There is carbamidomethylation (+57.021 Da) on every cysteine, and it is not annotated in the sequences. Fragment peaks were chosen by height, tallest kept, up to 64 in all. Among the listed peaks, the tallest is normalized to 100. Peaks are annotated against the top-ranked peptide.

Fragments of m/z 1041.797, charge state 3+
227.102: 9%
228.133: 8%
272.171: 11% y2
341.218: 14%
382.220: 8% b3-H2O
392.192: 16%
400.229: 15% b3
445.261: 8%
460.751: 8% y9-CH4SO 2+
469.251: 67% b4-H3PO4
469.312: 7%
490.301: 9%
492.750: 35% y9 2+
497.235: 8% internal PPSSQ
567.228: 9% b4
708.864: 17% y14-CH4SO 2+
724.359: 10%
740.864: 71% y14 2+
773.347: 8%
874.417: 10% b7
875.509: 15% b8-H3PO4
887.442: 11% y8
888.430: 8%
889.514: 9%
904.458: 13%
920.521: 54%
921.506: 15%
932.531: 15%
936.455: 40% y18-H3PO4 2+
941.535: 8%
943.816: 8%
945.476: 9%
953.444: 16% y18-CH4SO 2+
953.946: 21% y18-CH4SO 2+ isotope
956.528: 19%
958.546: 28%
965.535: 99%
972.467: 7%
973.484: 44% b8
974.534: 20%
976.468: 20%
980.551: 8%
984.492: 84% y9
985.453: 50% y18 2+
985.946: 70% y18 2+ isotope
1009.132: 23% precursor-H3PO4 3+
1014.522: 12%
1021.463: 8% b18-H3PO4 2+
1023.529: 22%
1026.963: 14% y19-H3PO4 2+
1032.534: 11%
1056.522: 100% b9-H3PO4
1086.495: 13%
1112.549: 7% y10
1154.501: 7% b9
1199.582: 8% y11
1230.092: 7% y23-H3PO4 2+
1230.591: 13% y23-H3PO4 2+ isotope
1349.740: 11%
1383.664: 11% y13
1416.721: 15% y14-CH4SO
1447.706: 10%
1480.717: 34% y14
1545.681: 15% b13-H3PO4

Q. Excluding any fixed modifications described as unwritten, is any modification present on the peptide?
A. Yes. Reportable: phosphorylation on S4, phosphorylation on T9, phosphorylation on S13 and oxidation on M22.

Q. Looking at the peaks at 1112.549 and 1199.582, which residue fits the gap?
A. The difference is 87.033, which corresponds to serine (S), residue mass 87.032.

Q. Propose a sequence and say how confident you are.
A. RKDS[Phospho]PPLVT[Phospho]PPQS[Phospho]PPSSQPPAM[Oxidation]TQAPR (prob. 0.99)

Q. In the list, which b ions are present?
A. b3, b4, b7, b8 and b9.

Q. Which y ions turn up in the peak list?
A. y2, y8, y9, y10, y11, y13, y14 and y18.

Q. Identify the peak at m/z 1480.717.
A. You are looking at y14 at m/z 1480.717, which corresponds to the last 14 residues (PPSSQPPAMTQAPR), charge 1+.